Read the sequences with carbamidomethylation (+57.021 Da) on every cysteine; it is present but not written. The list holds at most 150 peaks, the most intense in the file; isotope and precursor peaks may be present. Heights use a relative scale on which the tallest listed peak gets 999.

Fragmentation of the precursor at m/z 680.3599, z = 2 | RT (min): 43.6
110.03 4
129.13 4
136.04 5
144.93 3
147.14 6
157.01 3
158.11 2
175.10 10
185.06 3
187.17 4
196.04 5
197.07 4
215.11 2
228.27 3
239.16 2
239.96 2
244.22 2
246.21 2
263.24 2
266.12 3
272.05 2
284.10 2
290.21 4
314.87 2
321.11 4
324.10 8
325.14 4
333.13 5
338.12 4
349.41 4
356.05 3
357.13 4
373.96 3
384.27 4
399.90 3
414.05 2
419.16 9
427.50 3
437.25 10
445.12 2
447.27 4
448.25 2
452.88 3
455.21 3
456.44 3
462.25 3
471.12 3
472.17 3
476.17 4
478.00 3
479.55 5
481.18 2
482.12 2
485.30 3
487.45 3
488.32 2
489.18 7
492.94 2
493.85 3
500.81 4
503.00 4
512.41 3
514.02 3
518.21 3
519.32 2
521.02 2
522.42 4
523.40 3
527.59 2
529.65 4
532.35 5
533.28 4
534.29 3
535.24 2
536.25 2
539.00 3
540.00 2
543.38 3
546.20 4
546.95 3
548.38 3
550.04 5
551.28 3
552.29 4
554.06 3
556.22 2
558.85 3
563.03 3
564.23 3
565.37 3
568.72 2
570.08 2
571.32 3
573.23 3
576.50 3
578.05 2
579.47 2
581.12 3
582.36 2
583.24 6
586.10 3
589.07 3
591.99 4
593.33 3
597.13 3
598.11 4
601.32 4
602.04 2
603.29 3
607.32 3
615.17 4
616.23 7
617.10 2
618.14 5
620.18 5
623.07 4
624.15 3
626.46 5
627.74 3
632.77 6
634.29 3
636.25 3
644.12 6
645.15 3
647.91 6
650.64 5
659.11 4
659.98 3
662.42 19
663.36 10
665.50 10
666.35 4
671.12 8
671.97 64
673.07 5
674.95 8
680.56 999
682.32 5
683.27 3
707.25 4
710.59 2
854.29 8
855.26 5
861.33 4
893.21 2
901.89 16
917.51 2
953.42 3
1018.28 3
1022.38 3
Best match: RGPVAASAGSPAYR (0.98)
Elemental formula: C58H94N20O18 | Error: -0.2 ppm | Bonds covered: 4 of 13 | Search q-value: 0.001 | Precursor neutral mass: 1358.705 Da | Residues whose order the peaks leave open: R1-A6, S7-S10, P11-A12
Marked peaks:
a1	129.13
Y immonium	136.04
y1	175.10
b2-H2O	196.04
y2	338.12
y4-NH3	489.18
b6	552.29
parent-H2O++	671.12
b10	854.29
b10 iso1	855.26

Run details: Sample species: Mus musculus. Digestion was done with trypsin. Mass spectrometer: Orbitrap Fusion Lumos. Fragmentation method: HCD. Fragment masses are of low resolution, good to about 0.5 m/z.